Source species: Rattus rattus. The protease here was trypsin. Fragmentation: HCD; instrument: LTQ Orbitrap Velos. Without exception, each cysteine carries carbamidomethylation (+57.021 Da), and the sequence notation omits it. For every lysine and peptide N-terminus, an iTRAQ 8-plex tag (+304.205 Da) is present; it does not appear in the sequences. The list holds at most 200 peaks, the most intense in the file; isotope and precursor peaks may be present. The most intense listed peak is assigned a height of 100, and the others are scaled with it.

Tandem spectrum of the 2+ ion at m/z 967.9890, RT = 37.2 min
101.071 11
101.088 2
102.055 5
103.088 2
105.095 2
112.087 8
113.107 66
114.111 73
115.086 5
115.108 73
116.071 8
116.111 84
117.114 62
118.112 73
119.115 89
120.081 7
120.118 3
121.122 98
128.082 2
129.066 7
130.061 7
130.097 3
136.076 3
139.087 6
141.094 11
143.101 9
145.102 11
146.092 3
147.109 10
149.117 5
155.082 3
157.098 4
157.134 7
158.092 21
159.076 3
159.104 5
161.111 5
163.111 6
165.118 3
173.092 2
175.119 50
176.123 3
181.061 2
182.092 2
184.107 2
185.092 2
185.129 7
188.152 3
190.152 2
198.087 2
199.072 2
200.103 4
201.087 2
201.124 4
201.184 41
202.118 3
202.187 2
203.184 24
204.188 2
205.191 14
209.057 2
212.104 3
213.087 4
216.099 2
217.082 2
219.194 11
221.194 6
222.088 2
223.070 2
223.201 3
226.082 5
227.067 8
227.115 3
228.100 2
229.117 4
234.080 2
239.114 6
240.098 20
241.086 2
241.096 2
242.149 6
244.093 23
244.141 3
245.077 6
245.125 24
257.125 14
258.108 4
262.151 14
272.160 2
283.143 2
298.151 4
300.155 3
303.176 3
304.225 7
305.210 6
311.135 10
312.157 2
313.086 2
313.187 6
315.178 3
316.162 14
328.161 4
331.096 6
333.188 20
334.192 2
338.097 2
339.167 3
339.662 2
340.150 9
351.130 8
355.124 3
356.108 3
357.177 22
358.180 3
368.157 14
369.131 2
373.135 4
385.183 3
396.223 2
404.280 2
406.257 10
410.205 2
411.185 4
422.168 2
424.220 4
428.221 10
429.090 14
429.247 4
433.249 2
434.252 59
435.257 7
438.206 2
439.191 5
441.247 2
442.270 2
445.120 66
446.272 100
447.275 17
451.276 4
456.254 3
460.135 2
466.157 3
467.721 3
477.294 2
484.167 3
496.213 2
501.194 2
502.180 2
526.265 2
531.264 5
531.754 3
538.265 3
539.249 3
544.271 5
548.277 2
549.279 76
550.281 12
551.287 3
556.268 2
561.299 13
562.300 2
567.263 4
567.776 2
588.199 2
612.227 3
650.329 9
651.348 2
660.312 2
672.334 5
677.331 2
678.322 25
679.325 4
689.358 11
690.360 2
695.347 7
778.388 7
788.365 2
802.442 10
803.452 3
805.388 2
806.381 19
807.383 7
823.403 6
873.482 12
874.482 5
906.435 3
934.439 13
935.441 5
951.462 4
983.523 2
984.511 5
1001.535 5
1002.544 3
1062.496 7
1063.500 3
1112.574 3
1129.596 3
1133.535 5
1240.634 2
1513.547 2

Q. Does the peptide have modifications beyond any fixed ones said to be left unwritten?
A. No modification to report.

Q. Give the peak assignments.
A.
* 101.07 = Imm-Q
* 102.06 = Imm-E
* 112.09 = Imm-R-NH3
* 113.11 = tag reporter
* 114.11 = tag reporter
* 115.11 = tag reporter
* 116.11 = tag reporter
* 117.11 = tag reporter
* 118.11 = tag reporter
* 119.12 = tag reporter
* 120.12 = tag reporter
* 121.12 = tag reporter
* 157.13 = internal AL-CO
* 158.09 = y1-NH3
* 159.08 = internal AS
* 175.12 = y1
* 176.12 = y1 M+1
* 185.13 = internal AL
* 200.10 = internal QA
* 201.12 = internal DI-CO
* 216.10 = internal QD-CO
* 217.08 = internal DE-CO
* 227.07 = internal DE-H2O
* 229.12 = internal DI
* 240.10 = internal EQ-H2O
* 242.15 = internal LQ
* 244.09 = internal QD
* 244.14 = y2-H2O
* 245.08 = internal DE
* 245.13 = y2-NH3
* 257.13 = internal QQ
* 258.11 = internal EQ
* 262.15 = y2
* 272.16 = internal IAS
* 300.16 = internal DIA
* 305.21 = cleaved tag
* 313.19 = internal QAL
* 315.18 = y3-H2O
* 316.16 = y3-NH3
* 328.16 = internal QQA
* 333.19 = y3
* 334.19 = y3 M+1
* 355.12 = internal DEQ-H2O
* 357.18 = internal LQD
* 358.18 = internal LQD M+1
* 373.14 = internal DEQ
* 385.18 = internal QQQ
* 406.26 = a1
* 429.25 = y4-NH3
* 434.25 = b1
* 435.26 = b1 M+1
* 441.25 = internal QQAL
* 446.27 = y4
* 447.28 = y4 M+1
* 501.19 = internal DEQQ
* 531.26 = b2-H2O
* 544.27 = y5-NH3
* 549.28 = b2
* 550.28 = b2 M+1
* 551.29 = b2 M+2
* 561.30 = y5
* 562.30 = y5 M+1
* 650.33 = a3
* 660.31 = b3-H2O
* 672.33 = y6-NH3
* 678.32 = b3
* 679.33 = b3 M+1
* 689.36 = y6
* 690.36 = y6 M+1
* 778.39 = a4
* 788.37 = b4-H2O
* 802.44 = y7
* 803.45 = y7 M+1
* 806.38 = b4
* 807.38 = b4 M+1
* 873.48 = y8
* 874.48 = y8 M+1
* 906.44 = a5
* 934.44 = b5
* 935.44 = b5 M+1
* 983.52 = y9-H2O
* 984.51 = y9-NH3
* 1001.54 = y9
* 1002.54 = y9 M+1
* 1062.50 = b6
* 1063.50 = b6 M+1
* 1112.57 = y10-NH3
* 1129.60 = y10
* 1133.54 = b7
* 1240.63 = y11-NH3

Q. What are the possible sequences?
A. EDEQQQALQDIASR
Estimated confidence: very strong
Alternative assignments: none

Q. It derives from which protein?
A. DNA ligase (Lig3, A6HHE1, Rattus norvegicus), residues 392 to 405 (shared; other genes: 1).